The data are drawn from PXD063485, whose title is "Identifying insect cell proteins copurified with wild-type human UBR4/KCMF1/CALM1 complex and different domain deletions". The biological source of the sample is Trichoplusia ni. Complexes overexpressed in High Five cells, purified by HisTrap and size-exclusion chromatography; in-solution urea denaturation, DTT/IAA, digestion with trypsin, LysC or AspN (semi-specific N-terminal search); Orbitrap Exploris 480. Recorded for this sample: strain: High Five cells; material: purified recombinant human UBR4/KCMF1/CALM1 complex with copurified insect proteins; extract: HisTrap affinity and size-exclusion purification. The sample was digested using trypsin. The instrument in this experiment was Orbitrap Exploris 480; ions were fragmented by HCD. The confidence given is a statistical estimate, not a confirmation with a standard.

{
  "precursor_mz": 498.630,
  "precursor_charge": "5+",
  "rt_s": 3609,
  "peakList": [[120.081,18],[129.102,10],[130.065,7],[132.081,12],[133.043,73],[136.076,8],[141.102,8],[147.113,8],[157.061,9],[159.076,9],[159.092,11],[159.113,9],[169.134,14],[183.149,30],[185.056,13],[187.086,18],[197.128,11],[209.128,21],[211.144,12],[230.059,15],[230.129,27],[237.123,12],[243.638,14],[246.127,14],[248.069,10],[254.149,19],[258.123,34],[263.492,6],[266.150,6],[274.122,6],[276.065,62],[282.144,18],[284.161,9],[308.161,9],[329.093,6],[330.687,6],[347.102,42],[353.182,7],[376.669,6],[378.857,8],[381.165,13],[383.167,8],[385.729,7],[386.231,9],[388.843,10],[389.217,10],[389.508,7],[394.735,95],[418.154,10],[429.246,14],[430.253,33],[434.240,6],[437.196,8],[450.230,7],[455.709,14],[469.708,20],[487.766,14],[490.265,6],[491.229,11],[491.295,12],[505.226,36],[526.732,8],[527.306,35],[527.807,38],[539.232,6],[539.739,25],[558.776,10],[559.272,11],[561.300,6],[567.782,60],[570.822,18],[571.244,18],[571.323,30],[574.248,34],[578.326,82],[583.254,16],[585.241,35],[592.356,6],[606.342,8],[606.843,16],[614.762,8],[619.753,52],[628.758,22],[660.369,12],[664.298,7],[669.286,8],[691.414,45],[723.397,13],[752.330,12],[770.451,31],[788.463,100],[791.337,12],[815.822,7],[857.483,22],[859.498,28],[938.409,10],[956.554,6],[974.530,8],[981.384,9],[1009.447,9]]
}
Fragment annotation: 147.11 = y1, 491.30 = y4, 578.33 = y5, 691.41 = y6, 788.46 = y7, 394.74 = y7(2+), 263.49 = y7(3+), 859.50 = y8, 430.25 = y8(2+), 974.53 = y9, 487.77 = y9(2+), 567.78 = y10(2+), 378.86 = y10(3+), 258.12 = b2, 418.15 = b3, 791.34 = b6, 938.41 = b7, 469.71 = b7(2+), 1009.45 = b8, 505.23 = b8(2+), 585.24 = b9(2+), 628.76 = b10(2+), 815.82 = b13(2+), 129.10 = y1-18, 561.30 = y5-17, 770.45 = y7-18, 385.73 = y7-18(2+), 558.78 = y10-18(2+), 559.27 = y10-17(2+), 619.75 = b10-18(2+), 669.29 = b11-18(2+), 230.13 = a2, 183.15 = internal-PL-28, 211.14 = internal-PL, 230.06 = internal-C(+57.02)S-18, 248.07 = internal-C(+57.02)S, 276.07 = internal-C(+57.02)D, 347.10 = internal-C(+57.02)DA, 120.08 = imm. F, 133.04 = imm. C(cam), 159.09 = imm. W
Candidate: AWC(+57.02)VHHFAC(+57.02)SVC(+57.02)DAPLSTRSK
P(correct): 99%
Not ruled out: -
Modifications: carbamidomethylation on C3, carbamidomethylation on C9 and carbamidomethylation on C12
Calculated monoisotopic mass: 2488.1198 Da
Source protein: LIM domain-containing protein (LOC113496330, A0A7E5VSH9)
Protein positions: 284-304
Organism: Trichoplusia ni
Precursor neutral mass: 2488.114 Da